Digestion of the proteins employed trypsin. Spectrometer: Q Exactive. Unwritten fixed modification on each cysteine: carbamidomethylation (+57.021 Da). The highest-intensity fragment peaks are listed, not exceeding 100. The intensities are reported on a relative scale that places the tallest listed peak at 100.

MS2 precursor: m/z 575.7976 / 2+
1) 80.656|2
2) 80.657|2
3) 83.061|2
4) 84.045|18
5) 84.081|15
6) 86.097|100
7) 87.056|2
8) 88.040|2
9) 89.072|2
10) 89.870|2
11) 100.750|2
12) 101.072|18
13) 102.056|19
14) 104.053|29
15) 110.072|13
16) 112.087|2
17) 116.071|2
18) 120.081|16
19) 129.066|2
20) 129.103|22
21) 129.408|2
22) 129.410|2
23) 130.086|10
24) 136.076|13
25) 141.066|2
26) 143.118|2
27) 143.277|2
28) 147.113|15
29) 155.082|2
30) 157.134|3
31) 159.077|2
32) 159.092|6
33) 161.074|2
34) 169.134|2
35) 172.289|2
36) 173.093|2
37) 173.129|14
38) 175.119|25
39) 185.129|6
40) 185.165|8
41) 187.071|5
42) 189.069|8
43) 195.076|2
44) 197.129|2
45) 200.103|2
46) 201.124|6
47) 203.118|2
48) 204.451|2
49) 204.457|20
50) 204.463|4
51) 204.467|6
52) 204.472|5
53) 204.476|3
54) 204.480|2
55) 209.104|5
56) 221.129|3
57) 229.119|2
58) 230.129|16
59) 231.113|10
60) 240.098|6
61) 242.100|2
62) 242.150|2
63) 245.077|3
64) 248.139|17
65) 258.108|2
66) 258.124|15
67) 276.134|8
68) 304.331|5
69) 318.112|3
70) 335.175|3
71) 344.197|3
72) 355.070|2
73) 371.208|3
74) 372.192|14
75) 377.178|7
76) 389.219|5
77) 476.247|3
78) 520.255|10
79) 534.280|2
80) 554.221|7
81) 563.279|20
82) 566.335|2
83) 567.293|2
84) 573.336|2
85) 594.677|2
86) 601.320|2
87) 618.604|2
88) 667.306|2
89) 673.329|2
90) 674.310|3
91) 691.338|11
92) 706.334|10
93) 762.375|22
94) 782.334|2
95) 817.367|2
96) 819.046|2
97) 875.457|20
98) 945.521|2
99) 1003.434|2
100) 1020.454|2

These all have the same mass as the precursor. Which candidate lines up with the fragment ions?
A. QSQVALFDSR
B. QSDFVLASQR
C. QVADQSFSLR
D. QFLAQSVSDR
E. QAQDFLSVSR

D = QFLAQSVSDR. Count of matched b and y ions: 2 for A, 1 for B, 1 for C, 9 for D and 3 for E.

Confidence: confident
Fragment assignments: Q-17 immonium = 84.045, L/I immonium = 86.097, D immonium = 88.040, a1 = 101.072, R-17 immonium = 112.087, F immonium = 120.081, LA-28 internal = 157.134, y1 = 175.119, LA internal = 185.129, AQ internal = 200.103, a2 = 248.139, b2-18 = 258.124, b2 = 276.134, b3-18 = 371.208, b3-17 = 372.192, y3 = 377.178, b3 = 389.219, y4 = 476.247, y5 = 563.279, y6-18 = 673.329, y6-17 = 674.310, y6 = 691.338, y7 = 762.375, y8 = 875.457